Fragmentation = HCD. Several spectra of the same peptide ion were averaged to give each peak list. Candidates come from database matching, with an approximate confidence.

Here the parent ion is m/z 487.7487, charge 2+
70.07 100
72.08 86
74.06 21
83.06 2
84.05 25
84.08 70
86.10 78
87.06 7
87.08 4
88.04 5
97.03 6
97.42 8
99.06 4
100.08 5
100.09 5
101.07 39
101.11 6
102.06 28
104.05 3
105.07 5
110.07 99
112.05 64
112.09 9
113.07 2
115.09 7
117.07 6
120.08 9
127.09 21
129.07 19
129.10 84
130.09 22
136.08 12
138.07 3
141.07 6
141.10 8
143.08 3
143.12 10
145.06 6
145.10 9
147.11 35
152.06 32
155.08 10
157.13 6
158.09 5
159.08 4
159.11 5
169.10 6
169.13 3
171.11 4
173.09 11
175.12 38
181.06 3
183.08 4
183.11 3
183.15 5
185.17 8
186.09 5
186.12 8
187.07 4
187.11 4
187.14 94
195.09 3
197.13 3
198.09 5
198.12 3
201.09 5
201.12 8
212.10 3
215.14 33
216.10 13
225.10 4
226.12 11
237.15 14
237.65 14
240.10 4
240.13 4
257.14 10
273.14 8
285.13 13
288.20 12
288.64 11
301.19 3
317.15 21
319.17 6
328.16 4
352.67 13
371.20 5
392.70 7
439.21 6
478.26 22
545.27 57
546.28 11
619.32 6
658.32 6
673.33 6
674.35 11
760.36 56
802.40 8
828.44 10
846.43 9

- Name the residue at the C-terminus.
  Arginine (R).

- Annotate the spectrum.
  70.07 is P immonium, 74.06 is a1, 84.05 is E-H2O immonium, 86.10 is L/I immonium, 101.07 is Q immonium, 102.06 is E immonium, 112.09 is R-NH3 immonium, 158.09 is y1-NH3, 175.12 is y1, 187.14 is a2, 197.13 is b2-H2O, 215.14 is b2, 216.10 is y4-NH3^2, 273.14 is y5^2, 319.17 is y3, 328.16 is y6-H2O^2, 545.27 is y5, 546.28 is y5 isotope, 673.33 is y6, 760.36 is y7

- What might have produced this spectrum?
  TLSQPEGSR (high)

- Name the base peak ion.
  That peak, m/z 70.07, is P immonium: the immonium ion of proline.

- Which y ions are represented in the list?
  y1, y3, y5, y6 and y7.

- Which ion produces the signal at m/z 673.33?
  The ion at m/z 673.33 is y6, corresponding to the last 6 residues (QPEGSR), charge 1+.

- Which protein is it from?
  Type IV methyl-directed restriction enzyme EcoKMcrA (mcrA, P24200), residues 169 to 177.